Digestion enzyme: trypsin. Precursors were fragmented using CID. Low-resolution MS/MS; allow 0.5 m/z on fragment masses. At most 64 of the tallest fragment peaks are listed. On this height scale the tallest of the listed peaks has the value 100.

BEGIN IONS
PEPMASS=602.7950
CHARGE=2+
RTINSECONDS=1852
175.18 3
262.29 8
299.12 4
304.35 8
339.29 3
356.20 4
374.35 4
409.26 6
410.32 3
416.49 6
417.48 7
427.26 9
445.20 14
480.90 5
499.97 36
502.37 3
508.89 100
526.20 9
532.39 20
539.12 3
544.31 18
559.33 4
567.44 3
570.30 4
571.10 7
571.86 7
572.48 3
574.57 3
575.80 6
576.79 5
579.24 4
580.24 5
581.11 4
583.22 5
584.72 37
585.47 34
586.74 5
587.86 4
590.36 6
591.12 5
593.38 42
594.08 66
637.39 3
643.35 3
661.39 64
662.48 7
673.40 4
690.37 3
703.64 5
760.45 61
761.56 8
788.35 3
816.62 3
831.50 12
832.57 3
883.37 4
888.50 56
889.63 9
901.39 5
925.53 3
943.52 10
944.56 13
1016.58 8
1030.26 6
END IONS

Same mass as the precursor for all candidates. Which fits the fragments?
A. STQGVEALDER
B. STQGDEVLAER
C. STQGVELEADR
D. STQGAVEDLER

(D)

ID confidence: 99%
Peak identities:
y9^2 508.89
parent-18^2 594.08
y5 661.39
y6 760.45
y8 888.50
y9-18^2 499.97
y4 532.39
b6 544.31
b5 445.20
y7 831.50
y8+i 889.63
b6-18 526.20
b5-18 427.26
y9 1016.58
y6+i 761.56
y2 304.35
y5+i 662.48
b4 374.35
b4-18 356.20
b7 673.40
y10^2 559.33
b3-18 299.12
y7+i 832.57
b8 788.35
y5-18 643.35
y1 175.18